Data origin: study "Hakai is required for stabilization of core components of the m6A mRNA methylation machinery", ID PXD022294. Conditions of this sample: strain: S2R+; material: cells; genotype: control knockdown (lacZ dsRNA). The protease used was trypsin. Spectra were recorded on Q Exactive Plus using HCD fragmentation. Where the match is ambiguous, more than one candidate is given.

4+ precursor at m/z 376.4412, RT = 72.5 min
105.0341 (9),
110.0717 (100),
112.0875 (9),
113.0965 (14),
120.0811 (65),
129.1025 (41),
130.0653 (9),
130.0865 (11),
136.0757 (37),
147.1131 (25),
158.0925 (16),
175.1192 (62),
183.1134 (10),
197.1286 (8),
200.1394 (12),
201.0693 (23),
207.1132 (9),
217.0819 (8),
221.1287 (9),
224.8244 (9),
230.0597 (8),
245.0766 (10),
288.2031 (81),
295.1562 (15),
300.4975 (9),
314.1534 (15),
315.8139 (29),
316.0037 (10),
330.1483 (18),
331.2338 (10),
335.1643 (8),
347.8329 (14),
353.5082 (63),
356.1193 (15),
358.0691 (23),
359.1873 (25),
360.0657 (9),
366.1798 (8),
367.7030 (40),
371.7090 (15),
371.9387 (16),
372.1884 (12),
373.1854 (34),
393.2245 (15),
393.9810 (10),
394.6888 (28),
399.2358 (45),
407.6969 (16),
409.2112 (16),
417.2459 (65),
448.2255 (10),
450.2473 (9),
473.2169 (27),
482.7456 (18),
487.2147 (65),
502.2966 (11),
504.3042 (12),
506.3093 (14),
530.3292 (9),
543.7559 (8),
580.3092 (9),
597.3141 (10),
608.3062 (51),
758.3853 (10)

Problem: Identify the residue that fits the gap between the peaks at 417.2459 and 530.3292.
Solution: Gap 113.0833: leucine or isoleucine (L/I), residue mass 113.0841.

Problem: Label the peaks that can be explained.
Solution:
mz,ion
175.1192,y1 +R
288.2031,y2 +I
417.2459,y3 +E
530.3292,y4 +I
758.3853,y5 +C[Nethylmaleimide]
448.2255,y6++ +H
608.3062,b4
373.1854,b5++ +H
487.2147,b6++ +C[Nethylmaleimide]
543.7559,b7++ +I
158.0925,y1-NH3
399.2358,y3-H2O
580.3092,a4
371.9387,parent-H2O++++
372.1884,parent-NH3++++
110.0717,imm(H)
112.0875,imm(R-NH3)

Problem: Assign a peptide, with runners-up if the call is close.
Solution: RWQHHC[Nethylmaleimide]IEIR, very strong

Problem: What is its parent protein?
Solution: Rabconnectin-3B, isoform A (Rbcn-3B, Q9W543), residues 1024 to 1033.

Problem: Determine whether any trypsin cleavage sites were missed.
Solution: Yes, 1: after R1.

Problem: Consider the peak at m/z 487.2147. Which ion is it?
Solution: m/z 487.2147, ion b6++, the first 6 residues (RWQHHC), charge 2+.

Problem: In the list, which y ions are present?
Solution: y1, y2, y3, y4, y5 and y6.